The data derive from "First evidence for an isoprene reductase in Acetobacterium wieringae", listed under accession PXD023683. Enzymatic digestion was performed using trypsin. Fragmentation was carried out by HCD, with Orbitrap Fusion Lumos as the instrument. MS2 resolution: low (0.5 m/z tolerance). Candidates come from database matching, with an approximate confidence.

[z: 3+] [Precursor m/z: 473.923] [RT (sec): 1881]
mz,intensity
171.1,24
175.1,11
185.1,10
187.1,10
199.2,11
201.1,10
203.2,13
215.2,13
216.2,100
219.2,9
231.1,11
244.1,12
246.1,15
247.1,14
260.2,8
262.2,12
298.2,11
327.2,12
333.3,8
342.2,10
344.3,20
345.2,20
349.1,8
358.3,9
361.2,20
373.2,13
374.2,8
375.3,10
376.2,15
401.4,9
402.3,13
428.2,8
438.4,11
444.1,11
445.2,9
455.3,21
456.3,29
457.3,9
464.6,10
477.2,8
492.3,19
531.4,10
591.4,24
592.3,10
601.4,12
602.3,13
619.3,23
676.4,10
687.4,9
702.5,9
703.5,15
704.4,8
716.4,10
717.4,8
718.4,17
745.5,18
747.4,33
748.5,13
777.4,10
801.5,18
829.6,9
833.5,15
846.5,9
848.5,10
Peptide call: VFEKDPIVMVDK
Certainty: 0.99
Runners-up: none close
Modified residues: none; Matched intensity: 21%; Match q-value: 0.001; Observed mass: 1418.747 Da; Specificity: one end was not made by the enzyme
Labelled peaks: 219.2 a(2); 244.1 y(2)-H2O; 262.2 y(2); 361.2 y(3); 376.2 b(3); 401.4 y(7)(2+); 492.3 y(4); 591.4 y(5); 592.3 y(5) iso1; 602.3 b(5)-NH3; 619.3 b(5); 716.4 b(6); 801.5 y(7)